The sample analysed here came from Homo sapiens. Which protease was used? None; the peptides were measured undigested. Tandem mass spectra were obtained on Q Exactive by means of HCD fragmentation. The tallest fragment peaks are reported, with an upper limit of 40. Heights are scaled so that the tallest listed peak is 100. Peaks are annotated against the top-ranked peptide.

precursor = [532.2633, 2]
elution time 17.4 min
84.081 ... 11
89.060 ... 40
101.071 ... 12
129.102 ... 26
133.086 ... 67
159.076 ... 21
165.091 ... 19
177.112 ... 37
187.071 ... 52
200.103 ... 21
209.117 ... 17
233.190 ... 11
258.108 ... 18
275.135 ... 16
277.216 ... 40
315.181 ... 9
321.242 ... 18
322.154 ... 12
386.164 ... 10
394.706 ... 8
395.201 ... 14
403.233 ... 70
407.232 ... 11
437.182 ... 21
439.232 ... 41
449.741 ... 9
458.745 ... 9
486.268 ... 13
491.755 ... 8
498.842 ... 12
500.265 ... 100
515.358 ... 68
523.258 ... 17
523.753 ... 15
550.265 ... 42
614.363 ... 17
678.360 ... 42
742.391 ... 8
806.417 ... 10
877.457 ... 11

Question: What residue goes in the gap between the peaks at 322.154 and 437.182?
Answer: Gap of 115.028 observed, consistent with residue mass 115.027 for aspartate (D).

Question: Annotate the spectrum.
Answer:
322.154  y2 +RM(ox)
437.182  y3 +D
550.265  y4 +I
678.360  y5 +K
806.417  y6 +Q
877.457  y7 +A
439.232  y7^2
187.071  b2 +GE
258.108  b3 +A
386.164  b4 +Q
449.741  b8^2
486.268  y4-CH4SO
614.363  y5-CH4SO
394.706  y6-H2O^2
395.201  y6-NH3^2
407.232  y7-CH4SO^2
159.076  a2
500.265  precursor-CH4SO^2
523.258  precursor-H2O^2
523.753  precursor-NH3^2
84.081  Imm-K-NH3
101.071  Imm-Q

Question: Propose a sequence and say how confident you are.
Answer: GEAQKIDRM(ox), probability 0.99

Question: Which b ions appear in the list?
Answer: b2, b3, b4 and b8.

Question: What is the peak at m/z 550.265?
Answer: mz=550.265; ion=y4; description=the last 4 residues (IDRM), charge 1+

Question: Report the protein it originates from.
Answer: Cytohesin-1 (CYTH1, Q15438), residues 156 to 164; the same sequence is also encoded elsewhere (other genes: 3).

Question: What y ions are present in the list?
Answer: y2, y3, y4, y5, y6 and y7.